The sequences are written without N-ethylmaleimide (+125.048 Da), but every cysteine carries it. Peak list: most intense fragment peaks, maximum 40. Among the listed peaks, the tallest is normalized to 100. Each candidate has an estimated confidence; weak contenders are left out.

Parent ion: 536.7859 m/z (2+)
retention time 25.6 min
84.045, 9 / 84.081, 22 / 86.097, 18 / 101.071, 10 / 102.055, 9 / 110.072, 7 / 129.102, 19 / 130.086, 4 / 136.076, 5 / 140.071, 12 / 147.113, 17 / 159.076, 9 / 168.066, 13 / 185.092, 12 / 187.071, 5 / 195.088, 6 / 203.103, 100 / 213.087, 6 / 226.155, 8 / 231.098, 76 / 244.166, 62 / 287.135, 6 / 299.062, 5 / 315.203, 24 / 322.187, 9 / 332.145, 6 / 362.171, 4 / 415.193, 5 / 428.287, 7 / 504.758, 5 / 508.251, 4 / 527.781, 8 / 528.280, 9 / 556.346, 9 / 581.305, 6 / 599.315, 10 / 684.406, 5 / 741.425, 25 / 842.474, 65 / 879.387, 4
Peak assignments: 84.05 Imm-E-H2O, 84.08 Imm-K-NH3, 86.10 Imm-L/I, 101.07 Imm-Q, 102.06 Imm-E, 129.10 y1-H2O, 130.09 y1-NH3, 147.11 y1, 159.08 internal TG, 203.10 a2, 213.09 b2-H2O, 226.16 y2-H2O, 231.10 b2, 244.17 y2, 287.14 internal TGQ, 315.20 y3, 332.15 b3, 415.19 internal TGQQ, 428.29 y4, 527.78 precursor-H2O++, 528.28 precursor-H2O++ isotope, 556.35 y5, 684.41 y6, 741.43 y7, 842.47 y8
Best hit: TETGQQLAPK
Estimated probability: 99%
Calculated mass: 1071.5560 Da | Error: +1.1 ppm | Intensity explained: 84% | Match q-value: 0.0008 | Measured neutral mass: 1071.557 Da | Peptide ends: one end was not made by the enzyme

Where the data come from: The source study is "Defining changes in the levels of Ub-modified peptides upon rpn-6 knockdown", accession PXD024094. The sample material stems from Caenorhabditis elegans. Proteins were digested with trypsin. Acquired on Q Exactive HF with HCD.